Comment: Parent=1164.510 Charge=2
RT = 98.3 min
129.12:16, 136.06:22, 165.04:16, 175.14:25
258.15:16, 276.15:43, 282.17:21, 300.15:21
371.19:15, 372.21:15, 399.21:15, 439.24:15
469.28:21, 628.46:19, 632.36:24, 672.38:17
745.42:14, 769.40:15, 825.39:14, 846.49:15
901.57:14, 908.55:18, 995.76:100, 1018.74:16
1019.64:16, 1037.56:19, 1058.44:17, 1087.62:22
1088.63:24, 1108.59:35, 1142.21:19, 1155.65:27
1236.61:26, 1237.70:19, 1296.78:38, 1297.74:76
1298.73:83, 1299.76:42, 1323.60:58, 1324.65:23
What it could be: {"FQYECGNYSGAAEYLYFFR": 0.99}
Modifications: none; Neutral mass: 2327.005 Da
Peak labels: 136.06: imm(Y); 175.14: y1; 258.15: b2-H2O; 276.15: b2; 439.24: b3; 469.28: y3; 632.36: y4; 745.42: y5; 825.39: b7-NH3; 908.55: y6; 1037.56: y7; 1108.59: y8; 1155.65: parent-H2O(2+); 1236.61: y10; 1237.70: y10 isotope; 1323.60: y11; 1324.65: y11 isotope

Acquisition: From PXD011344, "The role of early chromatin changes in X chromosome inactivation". Sample from Mus musculus. The study examines the order of chromatin and transcription changes during X chromosome loss of activity, induced by doxycycline-driven Xist expression in female mouse embryonic stem cells. To find HDAC3 interaction partners, anti-FLAG immunoprecipitations from endogenously 3xFLAG-tagged HDAC3 cells were compared with untagged parental cells by label-free mass spectrometry, in five replicates each. Sample details: strain: TX1072 female embryonic stem cell line or derived clone; material: embryonic stem cell nuclear extract; extract: anti-FLAG immunoprecipitation, on-bead digest. Proteins were cut into peptides with trypsin. The peptide ions were fragmented by HCD; the mass spectrometer was Orbitrap Fusion. MS2 resolution: low (0.5 m/z tolerance).